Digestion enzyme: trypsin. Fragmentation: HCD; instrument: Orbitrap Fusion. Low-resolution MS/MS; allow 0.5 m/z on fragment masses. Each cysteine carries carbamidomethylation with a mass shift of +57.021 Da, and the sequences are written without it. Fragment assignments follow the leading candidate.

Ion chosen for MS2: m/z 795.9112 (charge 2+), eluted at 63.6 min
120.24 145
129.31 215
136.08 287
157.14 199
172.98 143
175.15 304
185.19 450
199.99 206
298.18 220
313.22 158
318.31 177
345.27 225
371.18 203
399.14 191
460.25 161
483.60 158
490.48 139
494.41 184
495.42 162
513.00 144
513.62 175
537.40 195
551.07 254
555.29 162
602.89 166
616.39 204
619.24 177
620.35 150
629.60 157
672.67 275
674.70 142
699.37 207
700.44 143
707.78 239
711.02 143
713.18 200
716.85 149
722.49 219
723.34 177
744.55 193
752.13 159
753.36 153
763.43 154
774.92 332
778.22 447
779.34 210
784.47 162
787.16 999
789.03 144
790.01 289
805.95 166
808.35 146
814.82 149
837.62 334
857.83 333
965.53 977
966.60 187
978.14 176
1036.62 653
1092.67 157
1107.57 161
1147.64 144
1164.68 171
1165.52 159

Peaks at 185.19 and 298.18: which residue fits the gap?
They sit 112.99 apart, and that matches leucine or isoleucine (L/I) (residue mass 113.08).

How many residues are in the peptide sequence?
15 residues.

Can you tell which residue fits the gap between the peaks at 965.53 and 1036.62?
Observed 71.09, residue mass 71.04, matched to alanine (A).

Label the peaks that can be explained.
{"136.08": "Imm-Y", "157.14": "a2 or y1-H2O", "175.15": "y1", "185.19": "b2", "298.18": "b3", "345.27": "y3", "460.25": "y4", "537.40": "b5-H2O", "555.29": "b5", "722.49": "y6", "787.16": "precursor-H2O²⁺", "837.62": "y7", "965.53": "y9", "966.60": "y9 iso1", "1036.62": "y10", "1164.68": "y11", "1165.52": "y11 iso1"}

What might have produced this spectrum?
LALEQAGADYVDVAR (0.99)

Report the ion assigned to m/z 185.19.
m/z 185.19 is labelled b2, which refers to the first 2 residues (LA), charge 1+.